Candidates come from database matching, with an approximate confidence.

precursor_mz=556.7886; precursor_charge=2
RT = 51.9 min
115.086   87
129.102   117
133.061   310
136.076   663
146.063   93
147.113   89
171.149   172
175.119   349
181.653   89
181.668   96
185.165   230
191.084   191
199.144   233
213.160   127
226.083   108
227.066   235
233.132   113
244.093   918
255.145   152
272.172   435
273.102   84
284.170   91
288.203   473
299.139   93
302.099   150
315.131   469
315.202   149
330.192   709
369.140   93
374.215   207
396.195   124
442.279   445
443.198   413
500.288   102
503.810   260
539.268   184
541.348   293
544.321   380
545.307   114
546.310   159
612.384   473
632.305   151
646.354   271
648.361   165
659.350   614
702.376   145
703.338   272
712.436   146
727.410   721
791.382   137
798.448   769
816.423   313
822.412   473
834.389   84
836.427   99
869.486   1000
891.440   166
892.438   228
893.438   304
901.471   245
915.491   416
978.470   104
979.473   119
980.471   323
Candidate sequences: {"DQAADAVGIPR": "confident, 99%"}
Chemical formula: C46H77N15O17 | Calculated monoisotopic mass: 1111.5622 Da | Precursor error: +0.4 ppm | Cleavages seen: 8 of 10 | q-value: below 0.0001 | Protein: Transcriptional regulator (Rv2618, O06195) | Position in protein: 22-32 | Residues whose order the peaks leave open: D1-Q2, G8-I9
Ion assignments: 175.119 [y1], 226.083 [b2-H2O], 227.066 [b2-NH3], 244.093 [b2], 255.145 [y2-NH3], 272.172 [y2], 315.131 [b3], 369.140 [b4-NH3], 442.279 [y4], 541.348 [y5], 612.384 [y6], 727.410 [y7], 798.448 [y8], 869.486 [y9]
Another precursor seems to contribute: MSGGMTAADLR, charge 2, m/z 555.26; its peaks: 288.203 [y2], 545.307 [y5], 646.354 [y6], 891.440 [y9], 978.470 [y10]

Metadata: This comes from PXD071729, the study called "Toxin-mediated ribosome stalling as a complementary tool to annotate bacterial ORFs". This sample is of Mycobacterium tuberculosis H37Rv origin. Protease for the digest: trypsin. MS/MS acquired on Orbitrap Eclipse.